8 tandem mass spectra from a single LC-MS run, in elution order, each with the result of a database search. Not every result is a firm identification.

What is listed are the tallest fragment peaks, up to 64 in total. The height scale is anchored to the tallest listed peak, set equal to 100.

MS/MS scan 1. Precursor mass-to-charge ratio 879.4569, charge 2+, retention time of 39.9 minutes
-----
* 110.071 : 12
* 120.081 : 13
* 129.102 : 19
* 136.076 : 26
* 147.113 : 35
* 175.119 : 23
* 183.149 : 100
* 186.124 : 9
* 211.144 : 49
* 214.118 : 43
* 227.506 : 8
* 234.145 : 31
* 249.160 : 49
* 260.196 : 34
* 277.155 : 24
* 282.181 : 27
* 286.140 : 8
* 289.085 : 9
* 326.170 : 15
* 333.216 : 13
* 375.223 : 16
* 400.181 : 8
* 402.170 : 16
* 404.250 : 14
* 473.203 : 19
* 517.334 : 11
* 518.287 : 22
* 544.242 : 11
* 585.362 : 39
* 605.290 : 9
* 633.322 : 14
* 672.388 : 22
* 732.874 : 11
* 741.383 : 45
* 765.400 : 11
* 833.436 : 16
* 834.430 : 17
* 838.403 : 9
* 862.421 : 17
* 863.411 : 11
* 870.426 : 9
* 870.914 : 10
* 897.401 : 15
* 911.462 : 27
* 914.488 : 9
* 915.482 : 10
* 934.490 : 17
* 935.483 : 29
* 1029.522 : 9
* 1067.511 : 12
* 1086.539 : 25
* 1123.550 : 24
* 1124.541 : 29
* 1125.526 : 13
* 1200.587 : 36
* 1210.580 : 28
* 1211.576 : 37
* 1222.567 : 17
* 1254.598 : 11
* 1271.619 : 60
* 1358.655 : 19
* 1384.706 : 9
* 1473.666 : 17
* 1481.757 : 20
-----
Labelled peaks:
- y(1) +K, 147.113
- y(2) +I, 260.196
- y(3) +D, 375.223
- y(5) +PI, 585.362
- y(6) +S, 672.388
- y(8) +N(+0.98)Q, 915.482
- y(9) +N, 1029.522
- y(11) +NG, 1200.587
- y(12) +A, 1271.619
- y(13) +I, 1384.706
- y(14) +P, 1481.757
- y(14)++, 741.383
- b(2) +LY, 277.155
- y(1)-H2O, 129.102
- y(12)-NH3, 1254.598
- y(14)-NH3++, 732.874
- a(2), 249.160
- internal-PIA, 282.181
- internal-PID, 326.170
- imm(Y), 136.076
Call: LYPIANGNN(+0.98)QSPIDIK [about even]; or LYPIANGN(+0.98)NQSPIDIK [about even]; or LYPIANGNNQ(+0.98)SPIDIK [less likely]
Too few site-determining ions to place the modification firmly.

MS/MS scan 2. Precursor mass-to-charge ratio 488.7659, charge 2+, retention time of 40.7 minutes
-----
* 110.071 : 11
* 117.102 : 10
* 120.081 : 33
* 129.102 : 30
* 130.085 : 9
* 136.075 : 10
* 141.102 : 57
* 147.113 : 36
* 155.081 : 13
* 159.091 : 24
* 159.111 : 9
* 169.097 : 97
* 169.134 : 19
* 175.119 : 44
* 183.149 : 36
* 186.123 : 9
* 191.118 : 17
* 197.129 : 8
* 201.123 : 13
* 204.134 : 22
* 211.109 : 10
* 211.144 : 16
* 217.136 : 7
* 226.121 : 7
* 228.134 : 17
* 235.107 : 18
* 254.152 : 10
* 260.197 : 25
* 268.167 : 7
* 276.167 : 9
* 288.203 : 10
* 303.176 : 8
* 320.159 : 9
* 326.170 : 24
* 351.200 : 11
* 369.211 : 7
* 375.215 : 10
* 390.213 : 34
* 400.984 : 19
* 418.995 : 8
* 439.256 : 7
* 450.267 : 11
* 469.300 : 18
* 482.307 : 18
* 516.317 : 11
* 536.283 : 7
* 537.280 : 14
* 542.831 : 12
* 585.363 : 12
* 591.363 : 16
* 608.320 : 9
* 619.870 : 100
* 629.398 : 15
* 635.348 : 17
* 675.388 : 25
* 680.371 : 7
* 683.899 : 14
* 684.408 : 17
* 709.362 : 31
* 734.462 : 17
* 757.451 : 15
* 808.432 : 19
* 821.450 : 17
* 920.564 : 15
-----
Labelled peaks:
- y(1) +K, 147.113
- y(2) +G, 204.134
- y(3) +W, 390.213
- y(4) +F, 537.280
- y(5) +A, 608.320
- y(6) +T, 709.362
- y(7) +V, 808.432
- b(2) +(+26.02)-AA, 169.097
- b(3) +V, 268.167
- b(4) +T, 369.211
- y(1)-H2O, 129.102
- y(1)-NH3, 130.085
- y(2)-H2O, 186.123
- b(4)-H2O, 351.200
- a(2), 141.102
- internal-TAF, 320.159
- imm(F), 120.081
- imm(W), 159.091
Call: (+26.02)-AAVTAFWGK [highly likely]
Share of listed intensity explained: 38%
From protein: Hemoglobin subunit beta (HBB, P02070)

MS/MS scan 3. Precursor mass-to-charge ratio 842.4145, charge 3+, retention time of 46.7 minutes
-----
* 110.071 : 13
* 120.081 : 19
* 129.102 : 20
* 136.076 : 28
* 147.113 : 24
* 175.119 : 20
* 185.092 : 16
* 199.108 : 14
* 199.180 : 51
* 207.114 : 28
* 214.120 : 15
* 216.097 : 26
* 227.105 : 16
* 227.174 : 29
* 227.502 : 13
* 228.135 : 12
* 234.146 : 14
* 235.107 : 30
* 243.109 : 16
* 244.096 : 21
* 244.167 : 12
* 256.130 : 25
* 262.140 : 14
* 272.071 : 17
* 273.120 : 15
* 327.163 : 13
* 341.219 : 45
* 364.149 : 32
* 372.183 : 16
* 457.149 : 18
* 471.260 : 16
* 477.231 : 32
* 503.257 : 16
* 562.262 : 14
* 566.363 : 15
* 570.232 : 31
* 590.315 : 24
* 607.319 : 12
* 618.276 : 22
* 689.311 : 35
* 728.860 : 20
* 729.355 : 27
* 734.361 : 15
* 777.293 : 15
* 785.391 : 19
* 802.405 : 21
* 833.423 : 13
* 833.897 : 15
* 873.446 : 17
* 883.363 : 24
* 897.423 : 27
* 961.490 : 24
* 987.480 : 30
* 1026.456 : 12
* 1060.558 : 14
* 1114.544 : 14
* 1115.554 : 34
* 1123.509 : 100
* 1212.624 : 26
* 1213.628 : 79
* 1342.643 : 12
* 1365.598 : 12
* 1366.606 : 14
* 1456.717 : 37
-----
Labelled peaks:
- y(1) +K, 147.113
- y(2) +S, 234.146
- y(6), 734.361
- y(7) +Y, 897.423
- y(8) +E, 1026.456
- y(9) +P, 1123.509
- y(9)++, 562.262
- y(11) +N(+0.98)Q, 1366.606
- b(2) +YA, 235.107
- b(3) +E, 364.149
- b(4) +L, 477.231
- b(5) +L, 590.315
- b(9), 961.490
- b(10) +V, 1060.558
- y(1)-H2O, 129.102
- a(2), 207.114
- internal-SQG, 273.120
- internal-VSQG, 372.183
- internal-PEYEEE, 777.293
- imm(Y), 136.076
Call: YAELLVSQGVVN(+0.98)QPEYEEEISK [about even]; or YAELLVSQGVVNQPEYEEEISK isolated at M+1 [less likely]; or YAELLVSQGVVNQ(+0.98)PEYEEEISK [less likely]

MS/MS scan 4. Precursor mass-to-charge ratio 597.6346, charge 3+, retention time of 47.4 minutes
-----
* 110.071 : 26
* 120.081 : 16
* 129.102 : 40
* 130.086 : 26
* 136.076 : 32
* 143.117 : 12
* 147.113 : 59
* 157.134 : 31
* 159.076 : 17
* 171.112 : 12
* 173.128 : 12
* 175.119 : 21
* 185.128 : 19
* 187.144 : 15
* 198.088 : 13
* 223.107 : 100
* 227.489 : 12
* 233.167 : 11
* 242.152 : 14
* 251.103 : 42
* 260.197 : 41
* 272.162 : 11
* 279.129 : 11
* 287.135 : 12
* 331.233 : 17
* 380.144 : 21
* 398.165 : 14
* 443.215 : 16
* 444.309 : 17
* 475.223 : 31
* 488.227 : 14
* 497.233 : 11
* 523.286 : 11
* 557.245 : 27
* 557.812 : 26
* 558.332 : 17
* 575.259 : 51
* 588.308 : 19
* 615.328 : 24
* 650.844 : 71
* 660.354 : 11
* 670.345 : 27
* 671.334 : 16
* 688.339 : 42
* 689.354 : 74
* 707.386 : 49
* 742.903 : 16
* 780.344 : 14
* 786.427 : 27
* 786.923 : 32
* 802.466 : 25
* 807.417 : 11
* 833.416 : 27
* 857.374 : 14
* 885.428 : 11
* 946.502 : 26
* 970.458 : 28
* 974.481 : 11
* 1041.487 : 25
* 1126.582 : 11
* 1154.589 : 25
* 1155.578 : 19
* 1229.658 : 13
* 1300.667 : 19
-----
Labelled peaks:
- y(1) +R, 175.119
- y(9), 974.481
- b(4), 488.227
- b(5) +S, 575.259
- b(6) +L, 688.339
- b(2)-H2O++, 120.081
- b(5)-H2O, 557.245
- b(5)-H2O++, 279.129
- b(6)-H2O, 670.345
- b(11)-H2O, 1154.589
- b(11)-NH3, 1155.578
- b(13)-NH3++, 671.334
Call: KQC(+57.02)ASLQTAIADAEQR isolated at M+1 [about even]

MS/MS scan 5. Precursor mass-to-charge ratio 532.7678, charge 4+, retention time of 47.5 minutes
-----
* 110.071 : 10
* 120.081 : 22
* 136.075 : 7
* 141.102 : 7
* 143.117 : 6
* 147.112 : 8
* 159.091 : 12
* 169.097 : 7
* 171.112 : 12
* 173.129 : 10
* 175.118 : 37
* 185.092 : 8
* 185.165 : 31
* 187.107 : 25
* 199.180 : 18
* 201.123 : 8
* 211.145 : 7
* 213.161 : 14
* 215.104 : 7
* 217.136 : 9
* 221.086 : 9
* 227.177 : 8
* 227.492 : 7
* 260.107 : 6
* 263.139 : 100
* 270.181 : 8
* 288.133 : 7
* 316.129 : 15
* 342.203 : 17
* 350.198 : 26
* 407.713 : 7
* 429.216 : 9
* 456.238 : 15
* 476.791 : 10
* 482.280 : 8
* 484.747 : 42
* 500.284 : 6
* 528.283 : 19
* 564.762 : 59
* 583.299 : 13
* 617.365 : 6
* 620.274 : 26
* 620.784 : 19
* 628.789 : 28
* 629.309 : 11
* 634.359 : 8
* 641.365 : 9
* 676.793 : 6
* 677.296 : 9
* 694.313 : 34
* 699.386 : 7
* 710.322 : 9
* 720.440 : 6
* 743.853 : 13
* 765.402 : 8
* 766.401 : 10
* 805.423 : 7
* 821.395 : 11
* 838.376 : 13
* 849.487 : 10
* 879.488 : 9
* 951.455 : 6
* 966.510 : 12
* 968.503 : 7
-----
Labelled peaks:
- y(1) +R, 175.118
- y(6), 699.386
- y(6)++, 350.198
- y(7)++ +D, 407.713
- y(8)++ +P, 456.238
- y(9) +G, 968.503
- y(9)++, 484.747
- y(10)++ +C(+57.02), 564.762
- y(11)++ +Q, 628.789
- y(12)++ +M, 694.313
- y(13)++ +V, 743.853
- b(2) +LV, 213.161
- b(3) +E, 342.203
- b(4) +W, 528.283
- b(5) +I, 641.365
- y(5)-NH3, 583.299
- y(9)-NH3, 951.455
- y(11)-NH3++, 620.274
- a(2), 185.165
- a(4), 500.284
- internal-DV-CO, 187.107
- internal-DV, 215.104
- internal-MQ, 260.107
- internal-EW-CO, 288.133
- internal-EW, 316.129
- internal-EWI, 429.216
- imm(W), 159.091
Call: LVEWIVMQC(+57.02)GPDVGRPDR isolated at M+1 [almost certain]
Formula: C92H147N27O27S2
Share of listed intensity explained: 53%
From protein: Transgelin (TAGLN, Q9TS87)

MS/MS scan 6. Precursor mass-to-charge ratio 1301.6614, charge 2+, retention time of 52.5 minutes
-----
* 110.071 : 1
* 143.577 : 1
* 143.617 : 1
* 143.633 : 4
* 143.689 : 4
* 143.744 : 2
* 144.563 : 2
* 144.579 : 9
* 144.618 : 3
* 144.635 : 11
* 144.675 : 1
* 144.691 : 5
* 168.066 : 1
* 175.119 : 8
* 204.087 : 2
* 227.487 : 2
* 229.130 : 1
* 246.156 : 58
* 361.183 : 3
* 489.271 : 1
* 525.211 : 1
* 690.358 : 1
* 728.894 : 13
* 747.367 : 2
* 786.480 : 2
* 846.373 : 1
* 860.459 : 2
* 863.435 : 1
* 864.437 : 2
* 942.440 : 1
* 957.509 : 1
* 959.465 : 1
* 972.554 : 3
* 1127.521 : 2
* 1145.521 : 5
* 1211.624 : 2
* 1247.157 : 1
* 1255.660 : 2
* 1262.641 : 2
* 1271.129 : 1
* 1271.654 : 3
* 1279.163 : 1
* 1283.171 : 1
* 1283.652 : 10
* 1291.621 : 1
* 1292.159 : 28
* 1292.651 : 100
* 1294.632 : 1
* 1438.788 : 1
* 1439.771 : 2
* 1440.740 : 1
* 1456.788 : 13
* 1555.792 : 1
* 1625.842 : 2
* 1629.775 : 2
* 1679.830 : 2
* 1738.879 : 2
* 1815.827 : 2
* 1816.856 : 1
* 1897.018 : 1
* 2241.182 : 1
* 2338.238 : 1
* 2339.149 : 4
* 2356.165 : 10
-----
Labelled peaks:
- y(1) +R, 175.119
- y(2) +A, 246.156
- y(3) +D, 361.183
- y(4) +K, 489.271
- y(7) +LAL, 786.480
- y(9) +GE, 972.554
- y(13), 1456.788
- y(13)++, 728.894
- y(18)++, 957.509
- b(8), 846.373
- b(9) +I, 959.465
- b(11) +AD, 1145.521
- b(15), 1629.775
- b(17) +GE, 1815.827
- b(22), 2356.165
- y(2)-NH3, 229.130
- y(13)-H2O, 1438.788
- y(13)-NH3, 1439.771
- y(15)-NH3, 1625.842
- y(16)-NH3, 1738.879
- b(9)-NH3, 942.440
- b(11)-H2O, 1127.521
- b(22)-NH3, 2339.149
- p-H2O++, 1292.159
- p-NH3++, 1292.651
Call: QC(+57.02)ASLQSAIADAEQRGELALKDAR isolated at M+1 [highly likely]
Formula: C106H181N35O39S
Share of listed intensity explained: 74%

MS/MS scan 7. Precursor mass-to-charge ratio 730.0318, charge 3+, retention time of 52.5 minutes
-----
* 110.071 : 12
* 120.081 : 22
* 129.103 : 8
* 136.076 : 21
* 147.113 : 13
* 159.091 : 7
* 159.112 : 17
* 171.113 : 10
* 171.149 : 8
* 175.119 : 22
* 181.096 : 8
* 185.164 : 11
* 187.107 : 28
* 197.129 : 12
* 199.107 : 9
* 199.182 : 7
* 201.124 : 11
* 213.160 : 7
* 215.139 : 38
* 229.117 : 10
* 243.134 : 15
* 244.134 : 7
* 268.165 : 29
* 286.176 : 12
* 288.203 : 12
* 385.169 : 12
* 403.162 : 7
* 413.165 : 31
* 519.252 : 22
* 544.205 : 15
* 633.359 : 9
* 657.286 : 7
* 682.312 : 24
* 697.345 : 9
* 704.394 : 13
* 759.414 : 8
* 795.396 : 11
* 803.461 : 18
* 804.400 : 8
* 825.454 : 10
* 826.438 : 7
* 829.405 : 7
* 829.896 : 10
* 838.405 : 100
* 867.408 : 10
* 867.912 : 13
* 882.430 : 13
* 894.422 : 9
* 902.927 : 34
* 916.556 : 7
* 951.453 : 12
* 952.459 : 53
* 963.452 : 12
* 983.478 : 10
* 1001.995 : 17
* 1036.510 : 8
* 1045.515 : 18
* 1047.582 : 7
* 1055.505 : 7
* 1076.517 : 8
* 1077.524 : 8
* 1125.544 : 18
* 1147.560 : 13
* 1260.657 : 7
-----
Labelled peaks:
- y(1) +K, 147.113
- y(3)++ +FV, 197.129
- y(7), 825.454
- y(9) +DD, 1055.505
- y(16)++, 867.408
- b(2) +EI, 243.134
- y(1)-H2O, 129.103
- y(9)-H2O++, 519.252
- y(15)-H2O++, 829.896
- a(2), 215.139
- imm(F), 120.081
- imm(Y), 136.076
- y(16)++ isotope, 867.912
Call: EILVGDVGQTVDDPYATFVK plus a sodium ion in place of a proton (+21.982 Da), site not determined [about even]

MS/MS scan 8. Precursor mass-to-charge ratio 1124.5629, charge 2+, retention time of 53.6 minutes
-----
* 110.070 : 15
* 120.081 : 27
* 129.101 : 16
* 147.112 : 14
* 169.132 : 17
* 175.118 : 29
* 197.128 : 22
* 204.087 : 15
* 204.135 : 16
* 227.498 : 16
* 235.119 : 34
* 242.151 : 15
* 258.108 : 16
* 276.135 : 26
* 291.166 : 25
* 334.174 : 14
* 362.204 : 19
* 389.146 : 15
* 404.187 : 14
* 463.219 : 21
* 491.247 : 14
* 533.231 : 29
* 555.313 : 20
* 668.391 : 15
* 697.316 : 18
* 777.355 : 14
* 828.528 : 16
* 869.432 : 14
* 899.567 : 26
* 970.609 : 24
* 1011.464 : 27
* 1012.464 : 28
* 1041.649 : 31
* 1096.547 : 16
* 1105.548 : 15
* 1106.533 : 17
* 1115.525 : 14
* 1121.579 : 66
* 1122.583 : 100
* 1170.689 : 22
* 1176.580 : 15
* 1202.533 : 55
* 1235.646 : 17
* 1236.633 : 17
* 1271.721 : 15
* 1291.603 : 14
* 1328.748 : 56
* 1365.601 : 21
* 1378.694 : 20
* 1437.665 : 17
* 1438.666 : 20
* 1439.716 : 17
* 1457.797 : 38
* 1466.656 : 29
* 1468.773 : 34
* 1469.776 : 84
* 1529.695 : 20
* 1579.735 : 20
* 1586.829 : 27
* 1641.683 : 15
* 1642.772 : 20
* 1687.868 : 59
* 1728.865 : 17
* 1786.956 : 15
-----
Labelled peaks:
- y(1) +K, 147.112
- y(10), 1202.533
- y(11) +Y, 1365.601
- y(12) +T, 1466.656
- y(13) +I, 1579.735
- b(6), 555.313
- b(7) +L, 668.391
- y(1)-H2O, 129.101
Call: EALAGLLITYPNSQEAENWK isolated at M+1 [about even]

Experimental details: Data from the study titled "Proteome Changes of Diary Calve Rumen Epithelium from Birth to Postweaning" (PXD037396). Source species: Bos taurus. The study follows how the rumen epithelium of dairy calves changes in protein make-up from birth to after weaning. Male Holstein calves were sampled at day 0, 30, 60 and 90 of age, five per age. Their rumen epithelium was profiled by label-free shotgun proteomics. Enzymatic digestion was performed using trypsin. The instrument was Q Exactive HF, and the fragmentation method was HCD.